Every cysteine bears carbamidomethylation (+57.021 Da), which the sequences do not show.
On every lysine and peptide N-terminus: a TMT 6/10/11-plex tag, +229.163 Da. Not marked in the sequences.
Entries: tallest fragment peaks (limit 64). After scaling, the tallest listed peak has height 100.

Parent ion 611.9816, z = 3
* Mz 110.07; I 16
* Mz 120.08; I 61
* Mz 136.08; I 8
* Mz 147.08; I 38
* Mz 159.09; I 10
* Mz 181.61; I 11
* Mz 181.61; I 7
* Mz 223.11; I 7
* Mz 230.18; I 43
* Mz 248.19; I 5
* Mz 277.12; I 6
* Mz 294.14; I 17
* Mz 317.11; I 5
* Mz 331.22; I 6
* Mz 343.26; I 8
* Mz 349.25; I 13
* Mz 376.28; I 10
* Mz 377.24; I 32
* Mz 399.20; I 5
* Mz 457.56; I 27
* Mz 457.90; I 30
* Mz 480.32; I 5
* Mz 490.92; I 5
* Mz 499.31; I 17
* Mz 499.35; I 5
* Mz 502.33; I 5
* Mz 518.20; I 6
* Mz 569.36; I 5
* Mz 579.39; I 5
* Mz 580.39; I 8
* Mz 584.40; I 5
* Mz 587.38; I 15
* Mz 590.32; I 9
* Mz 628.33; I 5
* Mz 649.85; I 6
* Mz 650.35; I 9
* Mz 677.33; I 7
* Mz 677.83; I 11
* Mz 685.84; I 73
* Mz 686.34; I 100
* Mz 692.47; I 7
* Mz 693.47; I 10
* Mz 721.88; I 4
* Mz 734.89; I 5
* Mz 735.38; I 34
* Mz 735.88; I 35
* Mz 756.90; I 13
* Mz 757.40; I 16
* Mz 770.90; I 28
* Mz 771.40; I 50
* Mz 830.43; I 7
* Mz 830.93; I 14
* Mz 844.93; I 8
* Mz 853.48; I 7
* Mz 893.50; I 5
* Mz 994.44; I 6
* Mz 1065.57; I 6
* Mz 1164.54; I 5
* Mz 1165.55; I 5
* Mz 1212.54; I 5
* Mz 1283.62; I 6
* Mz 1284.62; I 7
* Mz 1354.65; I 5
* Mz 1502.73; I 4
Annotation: 110.07 imm(H); 120.08 imm(F); 147.08 y1; 277.12 y2-NH3; 294.14 y2; 349.25 a1; 377.24 b1; 518.20 MRDD internal; 587.38 b3; 628.33 b8²⁺; 677.33 b9-NH3²⁺; 677.83 b9-NH3²⁺ isotope; 685.84 b9²⁺; 686.34 b9²⁺ isotope; 735.38 b10²⁺; 735.88 b10²⁺ isotope; 770.90 b11²⁺; 771.40 b11²⁺ isotope; 853.48 b5
Matches:
#1 FPLHEMRDDVAFQ [99%]
Modifications: only the fixed ones; Formula: C80[13C]4H125N20[15N]O23S; Calculated mass: 1832.9082 Da; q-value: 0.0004; Measured neutral mass: 1832.923 Da; Stretches of unproven order: P2-L3, H4-E5, M6-D8

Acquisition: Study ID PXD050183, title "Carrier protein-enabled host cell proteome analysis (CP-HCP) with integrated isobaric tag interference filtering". The sample analysed here came from Escherichia coli. Sample conditions: strain: DH5-alpha; material: cell lysate digest; medium: LB broth. The protein sample was treated with trypsin for digestion. Note that the data were acquired on Orbitrap Fusion with HCD fragmentation.